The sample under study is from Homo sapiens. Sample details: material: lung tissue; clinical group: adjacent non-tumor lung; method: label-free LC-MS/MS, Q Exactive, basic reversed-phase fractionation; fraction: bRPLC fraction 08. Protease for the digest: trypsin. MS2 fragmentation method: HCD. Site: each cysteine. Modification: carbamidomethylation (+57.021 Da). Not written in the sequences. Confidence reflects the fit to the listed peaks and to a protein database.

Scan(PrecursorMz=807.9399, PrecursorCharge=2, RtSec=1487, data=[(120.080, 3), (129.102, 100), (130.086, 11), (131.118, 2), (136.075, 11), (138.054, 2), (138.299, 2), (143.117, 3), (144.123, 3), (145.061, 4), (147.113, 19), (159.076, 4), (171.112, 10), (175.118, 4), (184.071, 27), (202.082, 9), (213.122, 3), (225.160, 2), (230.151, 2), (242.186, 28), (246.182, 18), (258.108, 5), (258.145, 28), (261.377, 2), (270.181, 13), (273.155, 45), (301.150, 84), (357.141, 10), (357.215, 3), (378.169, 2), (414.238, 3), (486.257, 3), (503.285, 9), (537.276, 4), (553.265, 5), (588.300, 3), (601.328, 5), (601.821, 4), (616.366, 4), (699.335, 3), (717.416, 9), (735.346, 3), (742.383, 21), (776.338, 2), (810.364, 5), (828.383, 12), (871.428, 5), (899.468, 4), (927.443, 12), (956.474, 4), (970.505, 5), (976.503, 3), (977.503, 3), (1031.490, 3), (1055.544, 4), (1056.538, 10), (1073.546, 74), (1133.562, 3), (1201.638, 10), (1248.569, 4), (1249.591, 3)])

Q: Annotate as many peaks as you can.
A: y1-H2O = 129.10; y1-NH3 = 130.09; b1 = 145.06; y1 = 147.11; b2-H2O = 184.07; b2 = 202.08; int(LK) = 242.19; y2 = 246.18; int(QE) = 258.11; int(GVL) = 270.18; a3 = 273.16; b3 = 301.15; int(PGSD) = 357.14; y3-H2O = 357.22; b4 = 414.24; y4-NH3 = 486.26; y4 = 503.29; y10++ = 537.28; y11++ = 601.33; y5 = 616.37; y6 = 717.42; y9 = 976.50; y9 isotope = 977.50; y10-H2O = 1055.54; y10 = 1073.55; y11 = 1201.64

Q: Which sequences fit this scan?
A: (carb)-TGVLKPGSDTLQEVK
Estimated confidence: 99%

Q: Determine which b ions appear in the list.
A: b1, b2, b3 and b4.

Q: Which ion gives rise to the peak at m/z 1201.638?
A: Identity of m/z 1201.638: y11 - the last 11 residues (KPGSDTLQEVK), charge 1+.

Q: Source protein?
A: Chymase (CMA1, P23946), residues 152 to 166.